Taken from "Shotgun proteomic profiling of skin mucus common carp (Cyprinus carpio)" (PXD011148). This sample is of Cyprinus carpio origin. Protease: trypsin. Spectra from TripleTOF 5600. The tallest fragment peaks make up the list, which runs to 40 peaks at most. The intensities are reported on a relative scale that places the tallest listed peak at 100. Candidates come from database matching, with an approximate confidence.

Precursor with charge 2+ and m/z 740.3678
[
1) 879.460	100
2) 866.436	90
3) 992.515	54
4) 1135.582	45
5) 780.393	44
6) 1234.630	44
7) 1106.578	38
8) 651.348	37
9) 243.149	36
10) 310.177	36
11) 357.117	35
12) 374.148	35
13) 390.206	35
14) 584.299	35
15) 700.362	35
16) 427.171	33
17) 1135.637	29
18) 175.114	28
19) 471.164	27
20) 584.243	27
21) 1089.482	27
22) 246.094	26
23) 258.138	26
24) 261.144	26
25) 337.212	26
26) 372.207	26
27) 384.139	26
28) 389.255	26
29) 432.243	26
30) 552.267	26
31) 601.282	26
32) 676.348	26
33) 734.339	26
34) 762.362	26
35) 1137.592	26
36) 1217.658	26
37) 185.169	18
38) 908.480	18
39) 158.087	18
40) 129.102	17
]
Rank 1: NMQNLVEDFKNK
How sure: almost certain
Not ruled out: none close
Mods: none
Monoisotopic mass: 1478.7188 Da
Bonds covered: 6 of 11
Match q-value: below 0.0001
Peaks accounted for:
mz,ion
129.102,y1-H2O+
246.094,b2+
357.117,b3-NH3+
374.148,b3+
389.255,y3+
471.164,b4-NH3+
584.243,b5-NH3+
601.282,b5+
651.348,y5+
780.393,y6+
879.460,y7+
1106.578,y9+
1234.630,y10+